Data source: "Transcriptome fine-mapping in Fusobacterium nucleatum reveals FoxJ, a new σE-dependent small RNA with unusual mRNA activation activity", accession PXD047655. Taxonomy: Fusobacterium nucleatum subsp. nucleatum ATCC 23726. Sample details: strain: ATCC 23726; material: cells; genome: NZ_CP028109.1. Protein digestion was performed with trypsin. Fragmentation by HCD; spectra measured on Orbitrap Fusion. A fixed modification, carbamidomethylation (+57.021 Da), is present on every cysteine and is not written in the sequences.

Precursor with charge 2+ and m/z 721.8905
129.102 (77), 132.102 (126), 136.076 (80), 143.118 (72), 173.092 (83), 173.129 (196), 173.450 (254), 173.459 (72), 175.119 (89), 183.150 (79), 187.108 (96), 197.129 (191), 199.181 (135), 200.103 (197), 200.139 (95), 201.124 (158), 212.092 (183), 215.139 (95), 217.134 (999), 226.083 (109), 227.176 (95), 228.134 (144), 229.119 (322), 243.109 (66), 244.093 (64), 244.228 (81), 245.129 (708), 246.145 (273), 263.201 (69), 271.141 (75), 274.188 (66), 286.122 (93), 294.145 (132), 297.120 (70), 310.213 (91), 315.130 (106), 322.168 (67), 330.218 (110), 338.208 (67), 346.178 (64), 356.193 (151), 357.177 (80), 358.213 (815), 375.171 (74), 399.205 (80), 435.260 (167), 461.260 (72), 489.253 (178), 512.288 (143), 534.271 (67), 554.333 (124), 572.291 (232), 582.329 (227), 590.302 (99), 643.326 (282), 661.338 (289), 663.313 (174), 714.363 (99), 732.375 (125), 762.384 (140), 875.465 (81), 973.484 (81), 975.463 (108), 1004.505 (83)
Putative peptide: [-17.0265]-QIIPFLMTAAQNI (0.90)
Modified residues: cyclisation to pyroglutamate on the N-terminus; Chemical formula: C67H107N15O18S; Explained intensity: 19%; Cleavages seen: 5 of 12; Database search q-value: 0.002; Source protein: inorganic diphosphatase (HMPREF0397_1038, D5RCV3); Precursor neutral mass: 1441.766 Da; Stretches of unproven order: Q1-I3, L6-Q11
Labelled peaks: 132.102 y1, 246.145 y2, 338.208 b3, 435.260 b4, 582.329 b5, 228.134 y2-18, 229.119 y2-17, 356.193 y3-18, 357.177 y3-17, 197.129 a2, 310.213 a3, 554.333 a5
Probably co-isolated: SDMVEDEELLELVEMEVR (3+, m/z 722.34): 175.119 y1, 274.188 y2, 534.271 y4, 663.313 y5, 762.384 y6, 875.465 y7, 1004.505 y8